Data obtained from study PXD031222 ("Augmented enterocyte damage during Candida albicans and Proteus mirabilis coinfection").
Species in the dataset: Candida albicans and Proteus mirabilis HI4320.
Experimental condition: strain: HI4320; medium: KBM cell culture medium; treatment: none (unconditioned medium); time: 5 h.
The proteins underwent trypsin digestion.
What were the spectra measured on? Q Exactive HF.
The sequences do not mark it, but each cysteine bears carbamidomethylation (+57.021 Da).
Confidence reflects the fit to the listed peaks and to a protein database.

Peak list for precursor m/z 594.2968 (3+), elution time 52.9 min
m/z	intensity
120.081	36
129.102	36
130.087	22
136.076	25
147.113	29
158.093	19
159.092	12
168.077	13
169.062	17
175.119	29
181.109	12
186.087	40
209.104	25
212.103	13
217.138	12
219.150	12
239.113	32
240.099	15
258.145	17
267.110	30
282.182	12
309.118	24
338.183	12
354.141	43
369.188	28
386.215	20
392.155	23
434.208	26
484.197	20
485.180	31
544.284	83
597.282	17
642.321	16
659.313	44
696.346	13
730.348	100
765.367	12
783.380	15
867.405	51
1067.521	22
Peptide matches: {"QGANMLVSIHADSAPNR": "firm"}
Modified residues: none; Chemical formula: C73H121N25O25S; Theoretical neutral mass: 1779.8686 Da; Intensity explained: 70%; Cleavages seen: 8 of 16; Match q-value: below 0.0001; Protein: N-acetylmuramoyl-L-alanine amidase (amiB, B4F202); Residues: 246-262; Observed mass: 1779.869 Da; Order not fixed by the main ion series: Q1-G2, A3-V7, S8-I9, S13-A14, P15-N16
Annotation: a2 (158.09), b2-H2O (168.08), b2-NH3 (169.06), y1 (175.12), int HA-CO (181.11), b2 (186.09), int HA (209.10), int PN (212.10), b3-H2O (239.11), b3-NH3 (240.10), int SIH (338.18), b4-NH3 (354.14), y3-NH3 (369.19), y3 (386.22), y8++ (434.21), b5-H2O (484.20), b5-NH3 (485.18), y5 (544.28), b6-H2O (597.28), y6 (659.31), b7-H2O (696.35), y7 (730.35), b8-H2O (783.38), y8 (867.41), y10 (1067.52)